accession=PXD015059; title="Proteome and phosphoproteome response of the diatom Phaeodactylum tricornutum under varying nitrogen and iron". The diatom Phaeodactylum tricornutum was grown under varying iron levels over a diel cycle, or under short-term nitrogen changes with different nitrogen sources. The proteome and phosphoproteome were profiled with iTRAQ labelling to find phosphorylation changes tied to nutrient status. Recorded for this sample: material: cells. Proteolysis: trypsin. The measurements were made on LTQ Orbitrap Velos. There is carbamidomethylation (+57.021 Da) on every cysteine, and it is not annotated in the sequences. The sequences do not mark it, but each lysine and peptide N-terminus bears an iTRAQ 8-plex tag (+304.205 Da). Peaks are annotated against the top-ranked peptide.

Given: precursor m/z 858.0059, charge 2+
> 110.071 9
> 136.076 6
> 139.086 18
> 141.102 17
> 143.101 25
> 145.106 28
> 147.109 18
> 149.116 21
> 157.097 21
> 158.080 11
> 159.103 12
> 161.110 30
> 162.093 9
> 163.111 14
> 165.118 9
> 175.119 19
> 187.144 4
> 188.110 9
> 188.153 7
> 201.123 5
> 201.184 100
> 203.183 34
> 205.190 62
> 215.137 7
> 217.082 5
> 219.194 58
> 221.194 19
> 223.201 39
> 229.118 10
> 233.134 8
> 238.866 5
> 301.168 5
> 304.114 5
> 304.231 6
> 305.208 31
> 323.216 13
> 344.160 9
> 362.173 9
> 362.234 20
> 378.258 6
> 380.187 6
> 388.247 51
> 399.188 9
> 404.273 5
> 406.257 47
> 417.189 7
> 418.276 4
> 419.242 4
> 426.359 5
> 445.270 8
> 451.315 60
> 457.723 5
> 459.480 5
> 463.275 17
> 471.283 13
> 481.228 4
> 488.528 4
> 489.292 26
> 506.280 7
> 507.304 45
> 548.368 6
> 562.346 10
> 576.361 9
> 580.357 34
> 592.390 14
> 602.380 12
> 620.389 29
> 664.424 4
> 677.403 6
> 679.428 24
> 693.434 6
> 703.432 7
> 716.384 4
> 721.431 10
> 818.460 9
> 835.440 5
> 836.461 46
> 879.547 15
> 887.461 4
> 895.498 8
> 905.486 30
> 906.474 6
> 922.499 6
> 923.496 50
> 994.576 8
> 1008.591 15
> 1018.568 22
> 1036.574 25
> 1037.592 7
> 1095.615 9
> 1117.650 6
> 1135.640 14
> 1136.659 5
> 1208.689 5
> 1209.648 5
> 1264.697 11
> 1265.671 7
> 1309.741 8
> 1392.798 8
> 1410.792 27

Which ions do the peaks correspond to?
451.315,y1 +K
580.357,y2 +Q(deam)
679.428,y3 +V
879.547,y5 +SL
994.576,y6 +D
1095.615,y7 +T
1208.689,y8 +L
1309.741,y9 +T
406.257,b1 +T
507.304,b2 +T
620.389,b3 +L
721.431,b4 +T
836.461,b5 +D
923.496,b6 +S
1036.574,b7 +L
1135.640,b8 +V
1264.697,b9 +Q(deam)
562.346,y2-18
489.292,b2-18
602.380,b3-18
703.432,b4-18
818.460,b5-18
905.486,b6-18
1018.568,b7-18
1117.650,b8-18
378.258,a1
592.390,a3
895.498,a6
304.114,int(TDS)
305.208,cleaved tag

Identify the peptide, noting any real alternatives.
1) TTLTDSLVQ(deam)K (99%)

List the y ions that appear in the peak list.
y1, y2, y3, y5, y6, y7, y8 and y9.